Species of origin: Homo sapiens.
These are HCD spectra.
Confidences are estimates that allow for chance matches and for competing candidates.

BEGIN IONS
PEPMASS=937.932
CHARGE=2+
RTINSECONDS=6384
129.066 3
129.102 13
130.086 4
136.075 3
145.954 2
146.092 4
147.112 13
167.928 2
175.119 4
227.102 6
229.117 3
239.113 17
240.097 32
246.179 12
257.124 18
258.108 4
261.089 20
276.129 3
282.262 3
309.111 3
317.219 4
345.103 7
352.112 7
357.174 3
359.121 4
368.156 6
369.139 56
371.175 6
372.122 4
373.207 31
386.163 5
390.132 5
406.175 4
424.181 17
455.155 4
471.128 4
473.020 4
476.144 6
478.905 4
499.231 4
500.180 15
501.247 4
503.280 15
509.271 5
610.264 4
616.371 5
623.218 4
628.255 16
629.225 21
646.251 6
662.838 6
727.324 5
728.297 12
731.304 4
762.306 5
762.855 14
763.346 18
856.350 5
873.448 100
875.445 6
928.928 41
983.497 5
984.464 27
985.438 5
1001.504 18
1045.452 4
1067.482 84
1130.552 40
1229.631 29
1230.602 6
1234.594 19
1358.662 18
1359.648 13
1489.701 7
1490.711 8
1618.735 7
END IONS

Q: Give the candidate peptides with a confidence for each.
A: QQEMEVEQPC[+57.0215]IQEVK (confidence 99%)

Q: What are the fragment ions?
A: 147.112 -> y1 | 246.179 -> y2 | 503.280 -> y4 | 616.371 -> y5 | 873.448 -> y7 | 1001.504 -> y8 | 1130.552 -> y9 | 1229.631 -> y10 | 1358.662 -> y11 | 1489.701 -> y12 | 1618.735 -> y13 | 257.124 -> b2 | 386.163 -> b3 | 646.251 -> b5 | 129.102 -> y1-18 | 130.086 -> y1-17 | 983.497 -> y8-18 | 984.464 -> y8-17 | 239.113 -> b2-18 | 240.097 -> b2-17 | 368.156 -> b3-18 | 369.139 -> b3-17 | 500.180 -> b4-17 | 629.225 -> b5-17 | 728.297 -> b6-17 | 856.350 -> b7-18 | 928.928 -> parent-18^2+ | 229.117 -> internal-EV | 258.108 -> internal-QE | 261.089 -> internal-EM | 357.174 -> internal-VEQ | 371.175 -> internal-PC[+57.0215]I | 372.122 -> internal-EME-18 | 390.132 -> internal-EME | 499.231 -> internal-QPC[+57.0215]I | 1490.711 -> y12 isotope

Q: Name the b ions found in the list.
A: b2, b3 and b5.

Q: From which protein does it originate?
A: SR-related and CTD-associated factor 4 (SCAF4, O95104), residues 411 to 425.

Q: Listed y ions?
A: y1, y2, y4, y5, y7, y8, y9, y10, y11, y12 and y13.